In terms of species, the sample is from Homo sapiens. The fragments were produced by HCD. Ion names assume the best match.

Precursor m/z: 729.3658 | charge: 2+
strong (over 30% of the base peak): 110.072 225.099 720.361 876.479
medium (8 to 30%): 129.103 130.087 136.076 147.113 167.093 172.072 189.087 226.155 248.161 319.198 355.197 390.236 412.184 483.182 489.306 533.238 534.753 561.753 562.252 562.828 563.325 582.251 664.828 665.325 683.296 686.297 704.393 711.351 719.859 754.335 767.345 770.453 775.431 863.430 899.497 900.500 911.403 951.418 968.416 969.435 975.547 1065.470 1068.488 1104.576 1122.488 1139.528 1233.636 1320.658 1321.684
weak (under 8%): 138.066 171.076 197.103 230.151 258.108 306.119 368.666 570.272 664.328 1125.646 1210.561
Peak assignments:
  147.113 y1
  248.161 y2
  319.198 y3
  390.236 y4
  489.306 y5
  704.393 y7
  775.431 y8
  876.479 y9
  975.547 y10
  1104.576 y11
  1233.636 y12
  1320.658 y13
  225.099 b2
  483.182 b4
  582.251 b5
  683.296 b6
  754.335 b7
  969.435 b9
  1068.488 b10
  534.753 b10(2+)
  1139.528 b11
  570.272 b11(2+)
  1210.561 b12
  129.103 y1-18
  130.087 y1-17
  230.151 y2-18
  368.666 b7-18(2+)
  412.184 b8-18(2+)
  951.418 b9-18
  561.753 b11-17(2+)
  197.103 a2
  720.361 parent-18(2+)
  110.072 imm H
  562.252 b11-17(2+)+i
Proposed peptide: HSEEVTASQVAATK
Confidence: 99%
Mods: none
Monoisotopic mass: 1456.7158 Da
Precursor mass error: +0.9 ppm
Intensity explained: 64%
Protein's organism: Homo sapiens
Observed mass: 1456.717 Da